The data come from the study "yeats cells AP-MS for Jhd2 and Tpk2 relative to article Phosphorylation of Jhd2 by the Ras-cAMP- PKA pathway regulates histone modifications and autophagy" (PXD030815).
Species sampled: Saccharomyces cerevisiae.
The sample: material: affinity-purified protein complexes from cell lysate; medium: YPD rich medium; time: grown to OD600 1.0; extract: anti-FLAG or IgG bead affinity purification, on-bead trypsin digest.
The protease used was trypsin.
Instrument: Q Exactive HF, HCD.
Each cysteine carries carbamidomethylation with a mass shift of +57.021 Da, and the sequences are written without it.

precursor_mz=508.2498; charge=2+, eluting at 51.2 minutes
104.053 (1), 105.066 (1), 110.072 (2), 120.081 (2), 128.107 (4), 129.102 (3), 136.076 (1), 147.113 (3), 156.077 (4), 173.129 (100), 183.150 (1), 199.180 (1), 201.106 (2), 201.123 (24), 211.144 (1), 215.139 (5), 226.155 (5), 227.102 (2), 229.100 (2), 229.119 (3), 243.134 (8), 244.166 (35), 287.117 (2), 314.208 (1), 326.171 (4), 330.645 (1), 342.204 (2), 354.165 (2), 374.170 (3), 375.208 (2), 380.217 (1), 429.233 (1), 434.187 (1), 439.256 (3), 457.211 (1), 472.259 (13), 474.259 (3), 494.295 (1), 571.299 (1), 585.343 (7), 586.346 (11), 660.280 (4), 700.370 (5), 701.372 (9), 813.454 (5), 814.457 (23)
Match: LEIPEFMH
Chance of being right: 70%
Could also be: anything else, 30%
Neutral mass: 1014.485 Da
Fragment assignments:
104.053 1 immonium M
105.066 1 none
110.072 2 immonium H
120.081 2 immonium F
128.107 4 none
129.102 3 none
136.076 1 none
147.113 3 none
156.077 4 y1
173.129 100 none
183.150 1 none
199.180 1 none
201.106 2 none
201.123 24 none
211.144 1 none
215.139 5 a2
226.155 5 none
227.102 2 none
229.100 2 none
229.119 3 none
243.134 8 b2
244.166 35 none
287.117 2 y2
314.208 1 none
326.171 4 none
330.645 1 y5++
342.204 2 none
354.165 2 none
374.170 3 none
375.208 2 none
380.217 1 none
429.233 1 none
434.187 1 y3
439.256 3 none
457.211 1 none
472.259 13 none
474.259 3 none
494.295 1 none
571.299 1 none
585.343 7 none
586.346 11 none
660.280 4 y5
700.370 5 none
701.372 9 none
813.454 5 none
814.457 23 none